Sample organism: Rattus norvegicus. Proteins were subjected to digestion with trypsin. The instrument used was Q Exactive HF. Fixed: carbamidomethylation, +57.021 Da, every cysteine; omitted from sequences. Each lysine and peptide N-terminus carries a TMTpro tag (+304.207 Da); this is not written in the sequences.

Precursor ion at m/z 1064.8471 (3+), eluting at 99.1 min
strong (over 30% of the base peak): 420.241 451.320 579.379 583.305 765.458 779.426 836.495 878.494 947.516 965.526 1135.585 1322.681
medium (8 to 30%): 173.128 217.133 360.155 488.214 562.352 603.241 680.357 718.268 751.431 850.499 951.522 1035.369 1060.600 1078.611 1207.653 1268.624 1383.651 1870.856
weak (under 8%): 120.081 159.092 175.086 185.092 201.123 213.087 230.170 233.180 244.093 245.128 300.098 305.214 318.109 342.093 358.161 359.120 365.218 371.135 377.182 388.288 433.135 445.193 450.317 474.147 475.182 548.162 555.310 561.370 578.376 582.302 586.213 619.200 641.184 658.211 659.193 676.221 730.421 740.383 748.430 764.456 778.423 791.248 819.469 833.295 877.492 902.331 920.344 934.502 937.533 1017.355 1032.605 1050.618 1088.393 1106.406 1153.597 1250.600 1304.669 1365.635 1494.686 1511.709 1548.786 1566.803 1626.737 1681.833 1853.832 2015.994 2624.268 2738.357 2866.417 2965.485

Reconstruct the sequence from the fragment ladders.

The precursor, m/z 1064.8471 with charge state 3+, has neutral mass 3191.519 Da.

y series, C-terminal residue first, counted from water plus a proton (19.018):
y1 451.320: +432.302 = K(+304.21)
y2 579.379: +128.059 = Q
y3 765.458: +186.079 = W
y4 836.495: +71.037 = A
y5 951.522: +115.027 = D
y ion 1153.597: +202.075 = a gap (could be A + M, or D + S, in either order)
y ion 1268.624: +115.027 = D
y ion 1383.651: +115.027 = D
y ion 1511.709: +128.058 = Q
y ion 1626.737: +115.028 = D
y ion 1870.856: +244.119 = a gap (could be F + P, or L/I + M, in either order)
Gap between the last y ion and the whole peptide (MH+): 1321.67 = a gap of unknown composition

The b ions, taken from the N-terminus, build up from a proton (1.007):
b1 420.241: +419.234 = D with the terminal +304.21
b2 583.305: +163.064 = Y
b3 680.357: +97.052 = P
b4 779.426: +99.069 = V
b5 878.494: +99.068 = V
b6 965.526: +87.032 = S
b7 1078.611: +113.085 = L/I
b8 1207.653: +129.042 = E
b9 1322.681: +115.028 = D
b11 1566.803: +244.122 = a gap (could be F + P, or L/I + M, in either order)
b12 1681.833: +115.030 = D

From these steps alone: DYPVVSLED[244.122 Da]DQDD[202.075 Da]DAWQK. Mass does not tell L from I, so L stands for either.

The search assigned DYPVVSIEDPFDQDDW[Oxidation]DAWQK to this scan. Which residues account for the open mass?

244.122: PF, 244.121 by calculation
202.075: W[Oxidation], 202.074 by calculation
Calculated mass 3191.522 Da; observed 3191.519 Da.

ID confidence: 90%
What each peak is:
779.426,b4
878.494,b5
583.305,b2
451.320,y1
579.379,y2
765.458,y3
1322.681,b9
947.516,b6-H2O
965.526,b6
1135.585,y6-H2O
420.241,b1
836.495,y4
680.357,b3
1207.653,b8
951.522,y5
360.155,internal-DPF
751.431,a4
562.352,y2-NH3
1060.600,b7-H2O
603.241,internal-PFDQD
718.268,internal-PFDQDD
1078.611,b7
1383.651,y8
217.133,internal-PF-CO
1870.856,y12
850.499,a5
1268.624,y7
173.128,internal-SI-CO
488.214,internal-PFDQ
120.081,imm F
555.310,a2
305.214,tag ion
475.182,internal-DPFD
159.092,imm W
201.123,internal-SI
245.128,internal-PF
1626.737,y10
561.370,y2-H2O
1304.669,b9-H2O
1153.597,y6
244.093,internal-DQ
359.120,internal-DQD
1494.686,y9-NH3
1511.709,y9
748.430,y3-NH3
1050.618,a7
445.193,internal-SIED
358.161,internal-IED
433.135,internal-DDW[Oxidation]
1365.635,y8-H2O
934.502,y5-NH3
213.087,internal-DP
1566.803,b11
474.147,internal-DQDD
1853.832,y12-NH3
1681.833,b12
819.469,y4-NH3
1548.786,b11-H2O
937.533,a6
185.092,internal-DP-CO
318.109,internal-DW[Oxidation]
548.162,internal-DDW[Oxidation]D